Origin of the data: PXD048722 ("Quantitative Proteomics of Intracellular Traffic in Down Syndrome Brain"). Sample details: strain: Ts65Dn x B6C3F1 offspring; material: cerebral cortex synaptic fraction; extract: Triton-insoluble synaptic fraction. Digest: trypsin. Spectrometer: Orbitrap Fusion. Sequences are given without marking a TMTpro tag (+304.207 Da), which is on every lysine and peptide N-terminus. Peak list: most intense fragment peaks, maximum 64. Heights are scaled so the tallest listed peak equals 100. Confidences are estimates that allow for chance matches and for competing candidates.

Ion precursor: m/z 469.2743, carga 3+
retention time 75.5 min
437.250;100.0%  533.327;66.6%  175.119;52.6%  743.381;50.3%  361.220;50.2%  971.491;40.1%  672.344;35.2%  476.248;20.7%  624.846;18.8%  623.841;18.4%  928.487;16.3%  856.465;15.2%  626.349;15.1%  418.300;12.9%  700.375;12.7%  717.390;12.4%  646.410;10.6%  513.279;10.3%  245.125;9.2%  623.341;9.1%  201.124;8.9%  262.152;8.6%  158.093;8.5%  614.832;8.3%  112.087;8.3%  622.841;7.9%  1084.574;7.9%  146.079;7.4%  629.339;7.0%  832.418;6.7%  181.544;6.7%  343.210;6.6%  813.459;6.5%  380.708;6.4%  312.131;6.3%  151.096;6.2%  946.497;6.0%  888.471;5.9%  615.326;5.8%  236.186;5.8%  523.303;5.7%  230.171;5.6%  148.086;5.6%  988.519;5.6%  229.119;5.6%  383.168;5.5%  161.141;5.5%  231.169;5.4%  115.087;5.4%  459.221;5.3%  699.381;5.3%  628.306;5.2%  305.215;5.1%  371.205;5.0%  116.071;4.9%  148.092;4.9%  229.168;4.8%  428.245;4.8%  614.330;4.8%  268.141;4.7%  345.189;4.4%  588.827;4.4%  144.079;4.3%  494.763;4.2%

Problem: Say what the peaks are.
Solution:
112.087: imm. R-NH3
158.093: y1-NH3
175.119: y1
201.124: DI-CO internal
229.119: DI internal
245.125: y2-NH3
262.152: y2
305.215: intact tag
343.210: y3-H2O
345.189: y6++
361.220: y3
371.205: RDV internal
380.708: y7++
418.300: b1
428.245: y8-H2O++
437.250: y8++
459.221: y4-NH3
476.248: y4
494.763: y9++
523.303: b7++
533.327: b2
615.326: y5-NH3
646.410: b3
672.344: y6-NH3
743.381: y7-NH3
856.465: y8-NH3
971.491: y9-NH3
988.519: y9

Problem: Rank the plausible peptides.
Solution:
1) IDIAGRDVSR, very high

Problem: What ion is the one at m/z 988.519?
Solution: m/z 988.519 is labelled y9, which refers to the last 9 residues (DIAGRDVSR), charge 1+.

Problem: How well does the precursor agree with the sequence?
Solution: Computed m/z 469.2743, giving +0.1 ppm error.

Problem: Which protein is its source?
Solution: Alpha-centractin (Actr1a, P61164), residues 183 to 192.

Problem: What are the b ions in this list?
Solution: b1, b2, b3 and b7.